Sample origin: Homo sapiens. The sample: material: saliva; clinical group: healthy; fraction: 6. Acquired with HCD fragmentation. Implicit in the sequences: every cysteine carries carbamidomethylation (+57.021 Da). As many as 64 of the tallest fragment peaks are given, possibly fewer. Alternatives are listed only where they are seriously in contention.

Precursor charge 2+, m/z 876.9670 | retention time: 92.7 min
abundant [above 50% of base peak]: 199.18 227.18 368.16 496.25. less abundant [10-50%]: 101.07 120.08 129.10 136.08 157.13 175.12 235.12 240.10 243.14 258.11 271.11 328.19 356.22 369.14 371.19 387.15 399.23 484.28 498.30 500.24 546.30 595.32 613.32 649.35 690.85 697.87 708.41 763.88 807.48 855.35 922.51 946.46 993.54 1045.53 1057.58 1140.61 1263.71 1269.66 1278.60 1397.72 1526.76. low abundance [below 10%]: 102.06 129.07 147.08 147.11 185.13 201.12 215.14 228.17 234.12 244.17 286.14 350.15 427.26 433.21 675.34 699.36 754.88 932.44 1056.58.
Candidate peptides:
  LLEQEFADVIVKPHD (prob. 0.99)
Molecular formula: C80H125N19O25
Theoretical neutral mass: 1751.9094 Da
Bond coverage: 12 of 14
Protein: Cornulin (CRNN, Q9UBG3)
Organism: Homo sapiens
Measured neutral mass: 1751.919 Da
Marked peaks: [(271.11, "y2"), (368.16, "y3"), (496.25, "y4"), (595.32, "y5"), (708.41, "y6"), (807.48, "y7"), (922.51, "y8"), (993.54, "y9"), (1140.61, "y10"), (1269.66, "y11"), (1397.72, "y12"), (699.36, "y12(2+)"), (1526.76, "y13"), (763.88, "y13(2+)"), (227.18, "b2"), (356.22, "b3"), (484.28, "b4"), (613.32, "b5"), (946.46, "b8"), (1045.53, "b9"), (350.15, "y3-18"), (690.85, "y12-17(2+)"), (754.88, "y13-18(2+)"), (199.18, "a2"), (215.14, "internal LE-28"), (228.17, "internal VK"), (235.12, "internal PH"), (240.10, "internal EQ-18"), (243.14, "internal LE"), (258.11, "internal EQ"), (286.14, "internal ADV"), (328.19, "internal DVI"), (369.14, "internal EQE-18"), (371.19, "internal LEQ"), (387.15, "internal EQE"), (399.23, "internal ADVI"), (427.26, "internal DVIV"), (433.21, "internal FADV"), (500.24, "internal LEQE"), (101.07, "immonium Q"), (102.06, "immonium E"), (120.08, "immonium F")]